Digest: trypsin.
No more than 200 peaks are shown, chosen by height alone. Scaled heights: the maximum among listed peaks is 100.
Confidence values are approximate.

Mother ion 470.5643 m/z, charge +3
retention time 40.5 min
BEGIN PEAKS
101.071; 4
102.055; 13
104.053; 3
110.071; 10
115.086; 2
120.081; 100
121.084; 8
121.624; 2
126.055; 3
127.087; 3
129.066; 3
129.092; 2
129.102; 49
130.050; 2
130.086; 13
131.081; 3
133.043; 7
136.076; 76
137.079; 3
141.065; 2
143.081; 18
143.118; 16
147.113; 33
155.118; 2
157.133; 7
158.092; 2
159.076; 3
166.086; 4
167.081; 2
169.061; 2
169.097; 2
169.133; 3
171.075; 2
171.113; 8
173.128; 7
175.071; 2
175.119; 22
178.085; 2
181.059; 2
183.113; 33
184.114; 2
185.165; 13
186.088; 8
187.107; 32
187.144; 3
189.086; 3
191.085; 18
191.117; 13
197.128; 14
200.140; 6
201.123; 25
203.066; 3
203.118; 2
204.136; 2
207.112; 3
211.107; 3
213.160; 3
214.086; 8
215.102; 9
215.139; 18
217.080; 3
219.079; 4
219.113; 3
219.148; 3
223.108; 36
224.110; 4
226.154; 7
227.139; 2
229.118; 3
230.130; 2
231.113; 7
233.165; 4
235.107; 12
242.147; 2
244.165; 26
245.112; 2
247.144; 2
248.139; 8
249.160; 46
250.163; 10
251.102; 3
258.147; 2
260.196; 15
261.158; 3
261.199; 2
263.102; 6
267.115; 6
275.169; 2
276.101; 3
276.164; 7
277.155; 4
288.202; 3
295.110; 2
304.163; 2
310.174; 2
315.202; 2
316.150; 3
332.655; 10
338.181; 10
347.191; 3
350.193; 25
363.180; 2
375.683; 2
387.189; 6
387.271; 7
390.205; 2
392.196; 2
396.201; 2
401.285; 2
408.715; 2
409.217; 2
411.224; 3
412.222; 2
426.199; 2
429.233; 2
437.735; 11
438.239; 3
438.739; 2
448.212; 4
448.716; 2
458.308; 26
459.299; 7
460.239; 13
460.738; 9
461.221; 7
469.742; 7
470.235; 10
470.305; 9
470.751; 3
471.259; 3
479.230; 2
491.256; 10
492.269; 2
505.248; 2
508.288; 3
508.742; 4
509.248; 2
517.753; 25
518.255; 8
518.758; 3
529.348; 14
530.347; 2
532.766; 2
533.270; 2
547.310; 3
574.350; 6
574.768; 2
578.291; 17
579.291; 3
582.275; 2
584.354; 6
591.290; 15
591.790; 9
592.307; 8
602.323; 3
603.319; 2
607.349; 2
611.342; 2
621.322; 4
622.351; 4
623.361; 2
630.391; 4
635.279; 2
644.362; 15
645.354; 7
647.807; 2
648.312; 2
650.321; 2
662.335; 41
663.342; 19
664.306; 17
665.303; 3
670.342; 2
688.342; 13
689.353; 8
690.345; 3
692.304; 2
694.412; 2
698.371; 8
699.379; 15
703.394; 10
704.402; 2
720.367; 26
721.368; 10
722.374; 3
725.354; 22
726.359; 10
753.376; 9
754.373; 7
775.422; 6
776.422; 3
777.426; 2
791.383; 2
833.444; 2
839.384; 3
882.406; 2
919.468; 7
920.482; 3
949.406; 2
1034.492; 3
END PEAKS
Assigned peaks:
mz,ion
120.08,F immonium
129.10,y1-18
147.11,y1
201.12,a2
517.75,y9^2
591.29,y10^2
260.20,y2
102.06,a1
130.09,y1-17
460.24,y8^2
703.39,y6
591.79,y10^2+i
460.74,y8^2+i
518.26,y9^2+i
121.08,F immonium+i
919.47,y8
574.35,y5
508.74,y9-18^2
229.12,b2
1034.49,y9
211.11,b2-18
518.76,y9^2+2i
582.28,y10-18^2
509.25,y9-18^2+i
261.20,y2+i
704.40,y6+i
Proposed peptide: EVFDSEEGKELK
Match probability: 99%
Elemental formula: C61H96N14O24
Mass error: -0.8 ppm
Measured neutral mass: 1408.671 Da